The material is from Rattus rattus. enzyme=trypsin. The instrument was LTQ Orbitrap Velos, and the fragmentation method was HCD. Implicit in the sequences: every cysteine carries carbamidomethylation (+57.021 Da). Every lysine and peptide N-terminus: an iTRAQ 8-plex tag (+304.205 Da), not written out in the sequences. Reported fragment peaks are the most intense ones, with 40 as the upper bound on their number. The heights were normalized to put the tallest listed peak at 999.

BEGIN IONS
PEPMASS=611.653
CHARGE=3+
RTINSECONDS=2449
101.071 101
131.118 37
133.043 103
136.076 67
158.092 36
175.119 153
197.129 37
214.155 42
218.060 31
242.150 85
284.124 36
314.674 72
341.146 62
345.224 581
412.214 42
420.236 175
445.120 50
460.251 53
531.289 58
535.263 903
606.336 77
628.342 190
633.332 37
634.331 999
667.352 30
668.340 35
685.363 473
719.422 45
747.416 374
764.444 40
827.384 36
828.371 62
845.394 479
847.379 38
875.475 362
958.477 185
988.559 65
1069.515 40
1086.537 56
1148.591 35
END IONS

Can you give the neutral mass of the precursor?
Multiplying (m/z − 1.00728) by 3 gives a neutral mass of 1831.937 Da.

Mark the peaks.
175.119 = y1; 345.224 = y3; 460.251 = y4; 531.289 = y5; 628.342 = y6; 314.674 = y6^2+; 685.363 = y7; 845.394 = y8; 958.477 = y9; 1086.537 = y10; 420.236 = b1; 535.263 = b2; 634.331 = b3; 747.416 = b4; 875.475 = b5; 988.559 = b6; 1148.591 = b7; 158.092 = y1-17; 667.352 = y7-18; 668.340 = y7-17; 827.384 = y8-18; 828.371 = y8-17; 1069.515 = y10-17; 606.336 = a3; 719.422 = a4; 214.155 = int(IQ-28); 218.060 = int(CG); 242.150 = int(IQ); 284.124 = int(PAD); 341.146 = int(GPAD); 101.071 = Imm-Q; 133.043 = Imm-C(cam)

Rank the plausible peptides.
- DDVIQICGPADGIR, 99%

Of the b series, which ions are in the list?
b1, b2, b3, b4, b5, b6 and b7.

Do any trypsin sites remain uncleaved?
Zero missed sites.

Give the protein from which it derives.
RCG50655 (Tfcp2, A6KCK2, Rattus norvegicus), residues 363 to 376.